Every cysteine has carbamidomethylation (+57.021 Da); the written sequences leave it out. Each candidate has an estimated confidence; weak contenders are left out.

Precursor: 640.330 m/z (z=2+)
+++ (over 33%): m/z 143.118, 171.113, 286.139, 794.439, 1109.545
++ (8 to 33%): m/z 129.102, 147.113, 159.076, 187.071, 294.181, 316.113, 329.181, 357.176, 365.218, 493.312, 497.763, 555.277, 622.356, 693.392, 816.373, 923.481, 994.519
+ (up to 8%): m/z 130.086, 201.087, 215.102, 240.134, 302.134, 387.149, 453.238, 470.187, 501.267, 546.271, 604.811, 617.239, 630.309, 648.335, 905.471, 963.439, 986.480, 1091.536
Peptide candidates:
  AVDAETAEKAFK [almost certain]
Formula: C56H90N14O20 | Calculated mass: 1278.6456 Da | Share of listed intensity explained: 91% | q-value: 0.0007 | Taxon: Streptococcus sp. | Observed mass: 1278.645 Da | Order taken from the database: none
Peak identities: a2 143.118 | y10 1109.545 | b3 286.139 | b2 171.113 | y7 794.439 | y8 923.481 | y10^2+ 555.277 | y6 693.392 | y9 994.519 | y1-H2O 129.102 | DA internal 187.071 | y4 493.312 | y1 147.113 | y5 622.356 | y3 365.218 | y2 294.181 | y9^2+ 497.763 | b4 357.176 | DAE internal 316.113 | DA-CO internal 159.076 | a4 329.181 | VD internal 215.102 | y11^2+ 604.811 | AE internal 201.087 | y1-NH3 130.086 | y10-H2O 1091.536 | AET internal 302.134 | y8-H2O 905.471 | y8-H2O^2+ 453.238 | y10-H2O^2+ 546.271 | b10 986.480

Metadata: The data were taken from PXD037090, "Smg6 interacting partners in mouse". Sample: Mus musculus. The sample: material: testis lysate; treatment: immunoprecipitation with anti-SMG6. Peptides were generated by digestion with trypsin. The instrument was LTQ Orbitrap Elite, and the fragmentation method was HCD.